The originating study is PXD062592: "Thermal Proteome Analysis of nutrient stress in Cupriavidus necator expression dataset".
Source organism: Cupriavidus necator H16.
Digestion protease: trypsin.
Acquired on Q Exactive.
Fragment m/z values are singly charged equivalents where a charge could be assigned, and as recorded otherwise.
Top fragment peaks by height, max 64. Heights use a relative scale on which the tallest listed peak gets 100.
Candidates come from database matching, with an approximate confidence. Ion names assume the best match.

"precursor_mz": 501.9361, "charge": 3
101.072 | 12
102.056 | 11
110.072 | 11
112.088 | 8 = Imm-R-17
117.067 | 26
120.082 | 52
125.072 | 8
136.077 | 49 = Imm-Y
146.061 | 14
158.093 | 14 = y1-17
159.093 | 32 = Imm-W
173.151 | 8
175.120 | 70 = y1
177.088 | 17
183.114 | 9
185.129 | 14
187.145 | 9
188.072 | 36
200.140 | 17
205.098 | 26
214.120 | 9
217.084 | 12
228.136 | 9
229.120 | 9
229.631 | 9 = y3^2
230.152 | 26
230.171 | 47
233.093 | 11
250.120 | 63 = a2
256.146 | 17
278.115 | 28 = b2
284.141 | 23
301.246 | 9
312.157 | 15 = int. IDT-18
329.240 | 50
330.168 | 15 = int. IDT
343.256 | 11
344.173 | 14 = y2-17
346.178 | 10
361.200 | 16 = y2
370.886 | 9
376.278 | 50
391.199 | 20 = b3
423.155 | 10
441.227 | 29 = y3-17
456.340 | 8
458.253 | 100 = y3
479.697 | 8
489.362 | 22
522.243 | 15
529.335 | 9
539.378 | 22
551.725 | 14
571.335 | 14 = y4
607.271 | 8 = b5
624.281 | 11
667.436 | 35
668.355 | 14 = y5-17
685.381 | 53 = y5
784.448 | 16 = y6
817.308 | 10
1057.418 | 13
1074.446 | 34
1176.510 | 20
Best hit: NYIDTLVNLPWR (prob. 99%)
Modified residues: none
Elemental formula: C70H106N18O19
Monoisotopic mass: 1502.7882 Da
Share of listed intensity explained: 42%
Bonds covered: 9 of 11
Source protein: Lon protease (lon, Q0KBK2)
Protein positions: 296-307
Residues whose order the peaks leave open: N1-Y2, D4-T5